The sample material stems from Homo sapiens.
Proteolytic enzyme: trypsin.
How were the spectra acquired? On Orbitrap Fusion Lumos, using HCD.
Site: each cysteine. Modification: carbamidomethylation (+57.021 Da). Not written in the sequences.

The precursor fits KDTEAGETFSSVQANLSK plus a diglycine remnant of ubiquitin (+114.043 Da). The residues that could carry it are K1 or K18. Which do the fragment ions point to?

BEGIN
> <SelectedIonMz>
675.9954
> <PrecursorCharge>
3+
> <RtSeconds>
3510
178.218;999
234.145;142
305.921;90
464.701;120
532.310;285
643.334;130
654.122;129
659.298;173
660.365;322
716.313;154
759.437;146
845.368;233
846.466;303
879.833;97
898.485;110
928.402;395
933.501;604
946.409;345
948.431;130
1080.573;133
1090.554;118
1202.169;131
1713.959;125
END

K1 carries the modification: K[+114.0429]DTEAGETFSSVQANLSK. A fit to y6 at 660.365, y9 at 933.501 and b8 at 946.409 is obtained with K1 and not with K18.

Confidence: 0.99
Identified fragments: 234.145 y2, 464.701 b8-H2O^2+, 532.310 y5, 643.334 y6-NH3, 659.298 b5, 660.365 y6, 716.313 b6, 759.437 y7, 845.368 b7, 846.466 y8, 928.402 b8-H2O, 933.501 y9, 946.409 b8, 1080.573 y10